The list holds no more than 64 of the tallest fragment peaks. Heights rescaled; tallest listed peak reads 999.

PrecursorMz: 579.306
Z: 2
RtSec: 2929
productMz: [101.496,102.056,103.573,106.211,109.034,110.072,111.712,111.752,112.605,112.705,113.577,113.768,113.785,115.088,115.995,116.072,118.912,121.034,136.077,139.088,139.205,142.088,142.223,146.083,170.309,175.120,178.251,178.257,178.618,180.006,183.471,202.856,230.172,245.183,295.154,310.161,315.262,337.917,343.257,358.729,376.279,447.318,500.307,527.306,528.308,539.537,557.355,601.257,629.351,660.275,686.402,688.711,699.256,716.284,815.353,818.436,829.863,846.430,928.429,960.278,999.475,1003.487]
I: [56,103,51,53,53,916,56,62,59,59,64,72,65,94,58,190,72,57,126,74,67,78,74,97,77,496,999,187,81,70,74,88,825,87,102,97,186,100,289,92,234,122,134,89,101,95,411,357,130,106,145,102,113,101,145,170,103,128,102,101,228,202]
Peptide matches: {"(+229.16)-IVDEC(+57.02)HR": "near certain, 99%"}
Calculated mass: 1156.5862 Da
Cleavages seen: 6 of 6
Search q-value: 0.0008
Protein match: Type I restriction enzyme endonuclease subunit (Dhaf_3955, B8FSI0)
Residues: 411-417
Order taken from the database: none
Interpreted peaks:
ion	m/z
imm H	110.072
intact tag	230.172
y1+	175.120
b3+	557.355
y4+	601.257
b1+	343.257
a1+	315.262
a5+	818.436
y6+	815.353
b4+	686.402
b5+	846.430
y5-NH3+	699.256
imm E	102.056
y2-NH3+	295.154
y5+	716.284

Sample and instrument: Source organism: Desulfitobacterium hafniense DCB-2. The sample: strain: DCB-2; material: cells; extract: OFF-Gel peptide fraction; fraction: 05. Peptides were generated by digestion with trypsin. The spectra come from Orbitrap Fusion Lumos, and fragmentation was by HCD.